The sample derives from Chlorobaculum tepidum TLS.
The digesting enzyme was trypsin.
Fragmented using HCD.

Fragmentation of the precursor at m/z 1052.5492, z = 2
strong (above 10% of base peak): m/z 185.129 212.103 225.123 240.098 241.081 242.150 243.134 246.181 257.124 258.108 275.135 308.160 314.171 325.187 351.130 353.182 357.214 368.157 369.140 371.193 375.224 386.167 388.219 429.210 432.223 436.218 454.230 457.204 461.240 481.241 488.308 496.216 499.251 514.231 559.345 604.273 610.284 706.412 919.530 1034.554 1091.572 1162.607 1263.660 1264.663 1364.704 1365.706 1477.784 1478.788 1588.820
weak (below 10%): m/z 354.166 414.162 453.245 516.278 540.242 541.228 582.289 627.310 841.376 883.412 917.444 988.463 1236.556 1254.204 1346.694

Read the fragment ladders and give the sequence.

Precursor: m/z 1052.5492; charge: 2+; neutral mass: 2103.084 Da.

Starting from water plus a proton (19.018), the y series reads from the C-terminus:
y2 246.181: +227.163 = a gap that fits K + V (order open)
y3 375.224: +129.043 = E
y4 488.308: +113.084 = L/I
y5 559.345: +71.037 = A
y6 706.412: +147.067 = F
y8 919.530: +213.118 = a gap that fits G + R, or N + V (order open)
y9 1034.554: +115.024 = D
y10 1091.572: +57.018 = G
y11 1162.607: +71.035 = A
y12 1263.660: +101.053 = T
y13 1364.704: +101.044 = T
y14 1477.784: +113.080 = L/I
Intact peptide (MH+) less the final y ion: 626.31 = an unassigned stretch

Reading from the N-terminal end, the b series starts at a proton (1.007):
b2 242.150: +241.143 = a gap that fits L/I + Q (order open)
b3 371.193: +129.043 = E
b4 499.251: +128.058 = Q
b5 627.310: +128.059 = Q

Reading, N- to C-terminus: <gap 241.143>EQQLTTAGD<gap 213.118>FALE<gap 227.163> (unresolved stretches are given as masses). L is written for L/I.

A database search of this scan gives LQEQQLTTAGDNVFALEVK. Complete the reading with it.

LQ accounts for the 241.143 gap (calc. 241.143).
NV accounts for the 213.118 gap (calc. 213.111).
VK accounts for the 227.163 gap (calc. 227.163).
Its calculated mass is 2103.085 Da, and the precursor gives 2103.084.

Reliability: 99%
Explained peaks:
y2 +VK 246.181
y3 +E 375.224
y4 +L 488.308
y5 +A 559.345
y6 +F 706.412
y8 +NV 919.530
y9 +D 1034.554
y10 +G 1091.572
y11 +A 1162.607
y12 +T 1263.660
y13 +T 1364.704
y14 +L 1477.784
b2 +LQ 242.150
b3 +E 371.193
b4 +Q 499.251
b5 +Q 627.310
y3-H2O 357.214
y13-H2O 1346.694
y15-NH3 1588.820
b2-NH3 225.123
b3-H2O 353.182
b3-NH3 354.166
b4-H2O 481.241
b5-NH3 610.284
int AL 185.129
int QE-H2O 240.098
int LE 243.134
int QQ 257.124
int QE 258.108
int ALE 314.171
int QEQ-H2O 368.157
int QEQ 386.167
int NVFA 432.223
int FALE 461.240
y12 M+1 1264.663
y13 M+1 1365.706
y14 M+1 1478.788